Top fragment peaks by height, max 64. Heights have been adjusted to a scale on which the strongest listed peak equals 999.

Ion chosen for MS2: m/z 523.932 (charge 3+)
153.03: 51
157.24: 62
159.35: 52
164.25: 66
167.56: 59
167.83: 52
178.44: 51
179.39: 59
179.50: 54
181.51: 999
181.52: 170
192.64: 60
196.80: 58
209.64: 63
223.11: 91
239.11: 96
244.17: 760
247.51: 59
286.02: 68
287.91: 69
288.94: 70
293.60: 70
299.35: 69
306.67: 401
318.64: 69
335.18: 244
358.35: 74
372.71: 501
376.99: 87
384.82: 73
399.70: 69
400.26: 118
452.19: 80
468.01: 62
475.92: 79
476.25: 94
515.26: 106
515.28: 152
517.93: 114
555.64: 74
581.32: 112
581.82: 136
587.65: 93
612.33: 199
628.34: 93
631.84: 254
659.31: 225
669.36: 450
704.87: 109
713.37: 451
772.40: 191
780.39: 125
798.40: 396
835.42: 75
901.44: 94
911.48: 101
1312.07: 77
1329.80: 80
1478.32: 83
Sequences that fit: {"GSYTHLIEGPDGVPK": "very strong"}
Calculated monoisotopic mass: 1568.7835 Da
Share of listed intensity explained: 56%
Backbone bonds with an ion: 10 of 14
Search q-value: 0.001
Protein match: Uncharacterized protein (CHLRE_12g485000v5, A8JHR6)
Residues: 25-39
Measured neutral mass: 1568.774 Da
Residues the ladder does not order: G1-S2, H5-L6, G12-V13, P14-K15
Fragment matches: 244.17 -> y2 +PK; 400.26 -> y4 +GV; 515.28 -> y5 +D; 612.33 -> y6 +P; 306.67 -> y6++; 669.36 -> y7 +G; 335.18 -> y7++; 798.40 -> y8 +E; 399.70 -> y8++; 911.48 -> y9 +I; 581.32 -> y11++ +HL; 631.84 -> y12++ +T; 713.37 -> y13++ +Y; 475.92 -> y13+++; 659.31 -> b6; 772.40 -> b7 +I; 901.44 -> b8 +E; 780.39 -> y8-H2O; 517.93 -> precursor-H2O+++; 239.11 -> internal TH; 515.26 -> internal YTHL; 476.25 -> y13+++ M+1; 581.82 -> y11++ M+1

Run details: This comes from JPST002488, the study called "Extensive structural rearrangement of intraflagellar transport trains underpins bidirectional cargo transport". The analysed material came from Chlamydomonas reinhardtii. Recorded for this sample: strain: CC-4422 (dhc1b-3, mt+); genotype: dhc1b-3 temperature-sensitive dynein-2 heavy chain mutant; material: cilia; treatment: 34 °C for 10 hours, in situ DSSO cross-linking; medium: Tris-acetate-phosphate (TAP); extract: DSSO cross-linked peptides, size exclusion chromatography fraction; fraction: SEC A3. Peptides were produced with trypsin as the protease. Data were collected on Orbitrap Eclipse.